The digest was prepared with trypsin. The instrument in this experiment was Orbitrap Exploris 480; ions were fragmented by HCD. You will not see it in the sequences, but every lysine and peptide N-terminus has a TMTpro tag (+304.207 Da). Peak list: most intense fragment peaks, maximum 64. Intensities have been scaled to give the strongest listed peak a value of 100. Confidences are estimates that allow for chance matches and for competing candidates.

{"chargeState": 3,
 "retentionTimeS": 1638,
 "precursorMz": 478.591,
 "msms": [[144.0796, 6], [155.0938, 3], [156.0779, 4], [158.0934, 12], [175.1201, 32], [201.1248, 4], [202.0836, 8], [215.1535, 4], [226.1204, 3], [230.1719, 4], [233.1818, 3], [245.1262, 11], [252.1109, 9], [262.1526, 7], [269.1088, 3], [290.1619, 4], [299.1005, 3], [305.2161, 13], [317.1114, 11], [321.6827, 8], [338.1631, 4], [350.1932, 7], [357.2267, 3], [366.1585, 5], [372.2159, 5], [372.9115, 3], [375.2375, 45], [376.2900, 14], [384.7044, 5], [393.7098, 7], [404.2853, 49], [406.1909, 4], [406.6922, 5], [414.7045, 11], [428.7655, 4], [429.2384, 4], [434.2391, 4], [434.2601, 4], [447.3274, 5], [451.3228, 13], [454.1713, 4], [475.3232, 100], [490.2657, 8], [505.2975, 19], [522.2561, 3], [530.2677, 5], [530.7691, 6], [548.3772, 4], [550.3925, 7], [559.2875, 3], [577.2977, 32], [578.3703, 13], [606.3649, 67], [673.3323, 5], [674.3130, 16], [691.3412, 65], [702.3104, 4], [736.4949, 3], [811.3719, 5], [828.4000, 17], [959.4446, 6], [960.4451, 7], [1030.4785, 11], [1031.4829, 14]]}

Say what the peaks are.
158.0934 y1-NH3, 175.1201 y1, 201.1248 internal LS, 202.0836 internal NS, 245.1262 y2-NH3, 252.1109 internal HN, 262.1526 y2, 269.1088 internal MH, 299.1005 internal NSD-H2O, 305.2161 whole tag, 317.1114 internal NSD, 357.2267 y3-H2O, 372.2159 b4 2+, 375.2375 y3, 376.2900 a1, 404.2853 b1, 406.1909 y7-NH3 2+, 414.7045 y7 2+, 429.2384 b5 2+, 447.3274 a2, 454.1713 internal HNSD, 475.3232 b2, 490.2657 y4, 530.2677 b7 2+, 530.7691 b7 2+ isotope, 559.2875 y5-H2O, 577.2977 y5, 578.3703 a3, 606.3649 b3, 673.3323 y6-H2O, 674.3130 y6-NH3, 691.3412 y6, 811.3719 y7-NH3, 828.4000 y7, 959.4446 y8, 1030.4785 y9

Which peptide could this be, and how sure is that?
VAMHNSDLSR
Confidence: firm

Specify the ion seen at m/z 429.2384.
The ion b5 2+ accounts for m/z 429.2384: the first 5 residues (VAMHN), charge 2+.

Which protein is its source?
Disks large homolog 5 (Dlg5, E9Q9R9), residues 328 to 337.

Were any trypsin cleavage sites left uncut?
No.